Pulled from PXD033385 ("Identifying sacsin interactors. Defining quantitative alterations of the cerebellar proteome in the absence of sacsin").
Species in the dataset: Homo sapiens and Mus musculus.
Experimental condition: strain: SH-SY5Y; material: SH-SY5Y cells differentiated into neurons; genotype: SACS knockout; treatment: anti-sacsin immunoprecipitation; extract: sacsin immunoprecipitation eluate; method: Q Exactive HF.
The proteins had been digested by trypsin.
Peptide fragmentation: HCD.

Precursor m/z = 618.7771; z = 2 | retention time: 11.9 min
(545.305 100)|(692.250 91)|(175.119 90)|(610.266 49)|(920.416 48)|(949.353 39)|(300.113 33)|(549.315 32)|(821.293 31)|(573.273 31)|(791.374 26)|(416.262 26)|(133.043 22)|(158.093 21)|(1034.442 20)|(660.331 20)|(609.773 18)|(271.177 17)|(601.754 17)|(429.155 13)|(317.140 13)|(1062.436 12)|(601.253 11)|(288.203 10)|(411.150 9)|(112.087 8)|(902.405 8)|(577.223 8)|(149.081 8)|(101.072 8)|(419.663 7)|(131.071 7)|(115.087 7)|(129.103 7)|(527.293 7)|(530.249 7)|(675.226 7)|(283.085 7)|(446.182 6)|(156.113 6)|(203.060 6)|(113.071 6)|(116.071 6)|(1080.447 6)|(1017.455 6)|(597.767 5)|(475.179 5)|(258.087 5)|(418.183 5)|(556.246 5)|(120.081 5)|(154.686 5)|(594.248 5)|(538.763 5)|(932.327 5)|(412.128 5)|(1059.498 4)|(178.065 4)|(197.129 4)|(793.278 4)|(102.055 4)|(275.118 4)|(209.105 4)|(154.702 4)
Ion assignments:
y1	175.12
y2	288.20
y3	416.26
y4	545.31
y5	660.33
y6	791.37
y7	920.42
y8^2+	538.76
b2	317.14
b3	446.18
b4	577.22
b5	692.25
b6	821.29
b6^2+	411.15
b7	949.35
b7^2+	475.18
b8	1062.44
y1-NH3	158.09
y2-NH3	271.18
y4-H2O	527.29
y7-H2O	902.41
y8-NH3	1059.50
y8-NH3^2+	530.25
b2-NH3	300.11
b3-NH3	429.16
b5-NH3	675.23
b7-NH3	932.33
a1	133.04
a3	418.18
a8	1034.44
prec-H2O^2+	609.77
prec-NH3^2+	610.27
imm Q	101.07
imm E	102.06
imm R-NH3	112.09
Putative IDs:
* C(cam)REMDEQIR	99%
Calculated monoisotopic mass: 1235.5387 Da | Explained intensity: 78% | Cleavages seen: 8 of 8 | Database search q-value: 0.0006